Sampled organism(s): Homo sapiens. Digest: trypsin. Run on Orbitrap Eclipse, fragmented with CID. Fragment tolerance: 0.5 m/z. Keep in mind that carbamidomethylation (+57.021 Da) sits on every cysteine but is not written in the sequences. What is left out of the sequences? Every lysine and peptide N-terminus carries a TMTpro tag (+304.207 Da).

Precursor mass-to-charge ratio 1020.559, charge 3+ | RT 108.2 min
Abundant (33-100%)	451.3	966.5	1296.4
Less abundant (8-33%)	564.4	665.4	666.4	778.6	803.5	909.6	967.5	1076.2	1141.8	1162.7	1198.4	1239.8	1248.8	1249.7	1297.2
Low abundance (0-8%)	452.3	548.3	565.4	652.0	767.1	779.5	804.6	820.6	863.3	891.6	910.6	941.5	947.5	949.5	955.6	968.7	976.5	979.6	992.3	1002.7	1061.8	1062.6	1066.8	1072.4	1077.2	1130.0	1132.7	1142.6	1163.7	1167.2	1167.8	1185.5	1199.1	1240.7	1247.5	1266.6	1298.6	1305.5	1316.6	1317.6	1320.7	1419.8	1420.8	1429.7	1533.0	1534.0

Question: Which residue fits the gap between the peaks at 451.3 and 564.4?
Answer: Here the gap is 113.1, a match for leucine or isoleucine (L/I) with its residue mass of 113.1.

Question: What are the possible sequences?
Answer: ALSGGLYPVSAVLCDDDIMLTIK
Confidence in the match: 0.99

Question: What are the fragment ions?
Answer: 451.3 = y_1, 452.3 = y_1 iso1, 548.3 = a_3, 564.4 = y_2, 565.4 = y_2 iso1, 665.4 = y_3, 666.4 = y_3 iso1, 767.1 = b_13^2+, 778.6 = y_4, 779.5 = y_4 iso1, 803.5 = b_6, 804.6 = b_6 iso1, 891.6 = y_5-18, 909.6 = y_5, 910.6 = y_5 iso1, 966.5 = b_7, 967.5 = b_7 iso1, 1076.2 = b_18^2+, 1141.8 = b_19^2+, 1162.7 = b_9, 1163.7 = b_9 iso1, 1198.4 = b_20^2+, 1239.8 = b_21-18^2+, 1248.8 = b_21^2+, 1296.4 = b_22-18^2+, 1320.7 = b_11, 1419.8 = b_12, 1420.8 = b_12 iso1, 1533.0 = b_13, 1534.0 = b_13 iso1

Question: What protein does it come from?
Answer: Ornithine aminotransferase, mitochondrial (OAT, P04181), residues 293 to 315.

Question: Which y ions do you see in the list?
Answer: y1, y2, y3, y4 and y5.